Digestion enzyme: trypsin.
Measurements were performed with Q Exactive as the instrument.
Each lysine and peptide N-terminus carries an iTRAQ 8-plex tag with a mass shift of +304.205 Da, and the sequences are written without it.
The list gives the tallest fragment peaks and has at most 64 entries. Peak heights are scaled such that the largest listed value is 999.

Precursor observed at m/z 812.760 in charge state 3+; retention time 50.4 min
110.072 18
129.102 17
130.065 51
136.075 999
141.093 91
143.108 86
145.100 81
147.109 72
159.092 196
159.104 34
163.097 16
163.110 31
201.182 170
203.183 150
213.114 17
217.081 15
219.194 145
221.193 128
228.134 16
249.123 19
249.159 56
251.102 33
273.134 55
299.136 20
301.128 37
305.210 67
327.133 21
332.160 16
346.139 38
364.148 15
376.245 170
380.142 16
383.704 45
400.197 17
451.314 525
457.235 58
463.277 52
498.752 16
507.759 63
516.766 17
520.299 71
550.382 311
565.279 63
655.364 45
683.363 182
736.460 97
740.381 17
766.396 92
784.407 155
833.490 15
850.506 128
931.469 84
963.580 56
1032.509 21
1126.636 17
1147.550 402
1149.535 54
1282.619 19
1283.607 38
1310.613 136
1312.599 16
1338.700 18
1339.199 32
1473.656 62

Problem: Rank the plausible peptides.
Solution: ASGYTFTDYYINWVK
ID confidence: 99%

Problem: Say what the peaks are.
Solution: imm(Y) 136.08, y1 451.31, b8 1147.55, y2 550.38, imm(W) 159.09, b4 683.36, b1 376.25, b5 784.41, b9 1310.61, y4 850.51, y3 736.46, b5-H2O 766.40, b6 931.47, b3 520.30, intact tag 305.21, b10 1473.66, y5 963.58, int NW-CO 273.13, b2 463.28, a4 655.36, int FTD-H2O 346.14, int NW 301.13, int YY 327.13, b7 1032.51, int YY-CO 299.14, int TF 249.12, a9 1282.62, y6 1126.64, int NWV 400.20, int IN 228.13, int TDY 380.14, int FTD 364.15, int TD 217.08

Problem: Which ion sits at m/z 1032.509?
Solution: m/z 1032.509: b7, the first 7 residues (ASGYTFT), charge 1+.

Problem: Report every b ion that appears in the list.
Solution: b1, b2, b3, b4, b5, b6, b7, b8, b9 and b10.